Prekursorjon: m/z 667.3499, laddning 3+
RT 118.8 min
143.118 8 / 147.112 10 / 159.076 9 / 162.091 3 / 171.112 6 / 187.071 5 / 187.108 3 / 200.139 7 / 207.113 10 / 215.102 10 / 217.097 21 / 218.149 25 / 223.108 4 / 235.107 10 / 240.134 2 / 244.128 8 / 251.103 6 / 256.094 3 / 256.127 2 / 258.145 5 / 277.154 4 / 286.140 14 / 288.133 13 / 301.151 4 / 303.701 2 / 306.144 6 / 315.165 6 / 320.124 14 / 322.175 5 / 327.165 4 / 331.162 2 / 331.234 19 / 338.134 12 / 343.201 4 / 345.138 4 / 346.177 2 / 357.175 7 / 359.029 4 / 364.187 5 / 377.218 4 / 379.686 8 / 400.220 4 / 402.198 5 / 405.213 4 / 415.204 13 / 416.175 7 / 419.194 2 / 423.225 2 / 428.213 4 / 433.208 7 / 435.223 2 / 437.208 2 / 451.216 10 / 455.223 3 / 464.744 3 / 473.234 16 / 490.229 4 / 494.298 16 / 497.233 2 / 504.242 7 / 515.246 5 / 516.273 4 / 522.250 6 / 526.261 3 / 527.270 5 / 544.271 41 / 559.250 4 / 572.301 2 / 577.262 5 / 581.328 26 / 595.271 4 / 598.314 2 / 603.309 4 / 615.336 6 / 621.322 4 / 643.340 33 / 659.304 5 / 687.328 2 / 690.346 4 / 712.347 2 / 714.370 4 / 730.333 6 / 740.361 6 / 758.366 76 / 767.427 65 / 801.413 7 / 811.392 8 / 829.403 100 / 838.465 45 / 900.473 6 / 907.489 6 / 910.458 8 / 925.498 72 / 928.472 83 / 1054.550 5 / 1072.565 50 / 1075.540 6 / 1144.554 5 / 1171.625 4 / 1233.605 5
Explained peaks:
147.112,y1 +K
218.149,y2 +A
331.234,y3 +L
494.298,y4 +Y
581.328,y5 +S
767.427,y7 +VS
838.465,y8 +A
925.498,y9 +S
1072.565,y10 +F
1171.625,y11 +V
244.128,b2 +KD
331.162,b3 +S
402.198,b4 +A
473.234,b5 +A
544.271,b6 +A
643.340,b7 +V
322.175,b7^2+
758.366,b8 +D
379.686,b8^2+
829.403,b9 +A
415.204,b9^2+
928.472,b10 +V
464.744,b10^2+
1075.540,b11 +F
1233.605,b13 +SA
200.139,y2-18
907.489,y9-18
1054.550,y10-18
455.223,b5-18
526.261,b6-18
740.361,b8-18
811.392,b9-18
910.458,b10-18
1144.554,b12-18
516.273,a6
801.413,a9
900.473,a10
143.118,internal AV-28
159.076,internal SA
171.112,internal AV
187.071,internal DA
187.108,internal VS
207.113,internal FS-28
215.102,internal VD
217.097,internal FS-18
223.108,internal SY-28
235.107,internal FS
240.134,internal SAV-18
251.103,internal SY
258.145,internal SAV
277.154,internal YL
286.140,internal AVD
288.133,internal FSA-18
301.151,internal SAAA
306.144,internal FSA
320.124,internal SSY-18
338.134,internal SSY
345.138,internal DSAA
346.177,internal SYL-18
357.175,internal AAVD
364.187,internal SYL
405.213,internal AVFS
433.208,internal DAVF
435.223,internal SYLA
451.216,internal SSYL
Possible sequences:
- KDSAAAVDAVFSAVSSYLAK | 99%
Modified residues: none
Formula: C89H142N22O30
Precursor error: +0.8 ppm
Share of listed intensity explained: 88%
Protein match: DNA-binding protein HU (hup, Q9XB21)
Location: 20-39
Observed mass: 1999.028 Da

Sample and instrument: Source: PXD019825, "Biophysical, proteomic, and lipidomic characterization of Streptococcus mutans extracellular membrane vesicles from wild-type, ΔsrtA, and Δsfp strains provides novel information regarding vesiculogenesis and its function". The sample material stems from Streptococcus mutans serotype C. Enzymatic digestion was performed using trypsin. The spectra were recorded on Q Exactive HF.